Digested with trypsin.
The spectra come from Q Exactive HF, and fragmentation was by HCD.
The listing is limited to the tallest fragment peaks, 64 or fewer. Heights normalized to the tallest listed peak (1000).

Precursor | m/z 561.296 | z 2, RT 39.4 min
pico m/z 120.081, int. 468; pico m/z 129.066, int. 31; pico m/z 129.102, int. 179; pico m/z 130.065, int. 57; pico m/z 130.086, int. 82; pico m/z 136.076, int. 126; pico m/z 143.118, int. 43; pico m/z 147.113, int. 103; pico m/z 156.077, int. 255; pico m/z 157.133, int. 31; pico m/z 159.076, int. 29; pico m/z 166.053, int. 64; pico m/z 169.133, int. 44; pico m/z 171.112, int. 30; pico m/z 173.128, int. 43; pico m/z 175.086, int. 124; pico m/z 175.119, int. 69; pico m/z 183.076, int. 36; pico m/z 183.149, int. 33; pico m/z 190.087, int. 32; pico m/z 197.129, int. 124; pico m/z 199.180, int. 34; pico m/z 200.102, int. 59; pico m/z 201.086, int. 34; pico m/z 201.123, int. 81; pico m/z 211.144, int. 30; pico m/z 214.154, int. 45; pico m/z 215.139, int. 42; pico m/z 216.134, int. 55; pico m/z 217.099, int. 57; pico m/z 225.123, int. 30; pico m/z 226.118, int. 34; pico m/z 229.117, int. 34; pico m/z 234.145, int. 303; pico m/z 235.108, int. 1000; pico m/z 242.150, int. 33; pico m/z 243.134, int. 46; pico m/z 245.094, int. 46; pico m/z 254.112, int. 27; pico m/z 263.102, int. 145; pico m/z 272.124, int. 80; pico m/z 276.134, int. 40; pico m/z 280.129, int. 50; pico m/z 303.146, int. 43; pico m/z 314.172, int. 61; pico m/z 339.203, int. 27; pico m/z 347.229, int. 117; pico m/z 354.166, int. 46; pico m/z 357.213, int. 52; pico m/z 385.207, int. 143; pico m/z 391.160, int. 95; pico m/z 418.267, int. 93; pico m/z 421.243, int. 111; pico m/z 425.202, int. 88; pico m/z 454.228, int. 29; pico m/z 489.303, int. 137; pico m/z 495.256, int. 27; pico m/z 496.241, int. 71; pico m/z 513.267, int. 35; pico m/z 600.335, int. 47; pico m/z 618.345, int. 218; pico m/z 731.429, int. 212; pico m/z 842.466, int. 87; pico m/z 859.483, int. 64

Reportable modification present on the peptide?
No, none to report.

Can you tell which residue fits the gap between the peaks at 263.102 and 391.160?
The gap is 128.058, which matches glutamine (Q), residue mass 128.059.

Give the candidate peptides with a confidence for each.
* DFQIEAAISK | 0.99

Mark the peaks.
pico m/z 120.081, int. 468 [Imm-F]; pico m/z 129.066, int. 31 [unknown]; pico m/z 129.102, int. 179 [y1-H2O]; pico m/z 130.065, int. 57 [unknown]; pico m/z 130.086, int. 82 [y1-NH3]; pico m/z 136.076, int. 126 [unknown]; pico m/z 143.118, int. 43 [unknown]; pico m/z 147.113, int. 103 [y1]; pico m/z 156.077, int. 255 [unknown]; pico m/z 157.133, int. 31 [unknown]; pico m/z 159.076, int. 29 [unknown]; pico m/z 166.053, int. 64 [unknown]; pico m/z 169.133, int. 44 [unknown]; pico m/z 171.112, int. 30 [unknown]; pico m/z 173.128, int. 43 [int(IS-CO)]; pico m/z 175.086, int. 124 [unknown]; pico m/z 175.119, int. 69 [unknown]; pico m/z 183.076, int. 36 [int(EA-H2O)]; pico m/z 183.149, int. 33 [unknown]; pico m/z 190.087, int. 32 [unknown]; pico m/z 197.129, int. 124 [unknown]; pico m/z 199.180, int. 34 [unknown]; pico m/z 200.102, int. 59 [unknown]; pico m/z 201.086, int. 34 [int(EA)]; pico m/z 201.123, int. 81 [int(IS)]; pico m/z 211.144, int. 30 [unknown]; pico m/z 214.154, int. 45 [int(QI-CO)]; pico m/z 215.139, int. 42 [int(IE-CO)]; pico m/z 216.134, int. 55 [y2-H2O]; pico m/z 217.099, int. 57 [unknown]; pico m/z 225.123, int. 30 [int(IE-H2O)]; pico m/z 226.118, int. 34 [unknown]; pico m/z 229.117, int. 34 [unknown]; pico m/z 234.145, int. 303 [y2]; pico m/z 235.108, int. 1000 [a2]; pico m/z 242.150, int. 33 [int(QI)]; pico m/z 243.134, int. 46 [int(IE)]; pico m/z 245.094, int. 46 [b2-H2O]; pico m/z 254.112, int. 27 [int(EAA-H2O)]; pico m/z 263.102, int. 145 [b2]; pico m/z 272.124, int. 80 [int(EAA)]; pico m/z 276.134, int. 40 [int(FQ)]; pico m/z 280.129, int. 50 [unknown]; pico m/z 303.146, int. 43 [unknown]; pico m/z 314.172, int. 61 [int(IEA)]; pico m/z 339.203, int. 27 [unknown]; pico m/z 347.229, int. 117 [y3]; pico m/z 354.166, int. 46 [unknown]; pico m/z 357.213, int. 52 [y7-H2O^2+]; pico m/z 385.207, int. 143 [int(IEAA)]; pico m/z 391.160, int. 95 [b3]; pico m/z 418.267, int. 93 [y4]; pico m/z 421.243, int. 111 [y8-H2O^2+]; pico m/z 425.202, int. 88 [unknown]; pico m/z 454.228, int. 29 [unknown]; pico m/z 489.303, int. 137 [y5]; pico m/z 495.256, int. 27 [unknown]; pico m/z 496.241, int. 71 [unknown]; pico m/z 513.267, int. 35 [unknown]; pico m/z 600.335, int. 47 [y6-H2O]; pico m/z 618.345, int. 218 [y6]; pico m/z 731.429, int. 212 [y7]; pico m/z 842.466, int. 87 [y8-NH3]; pico m/z 859.483, int. 64 [y8]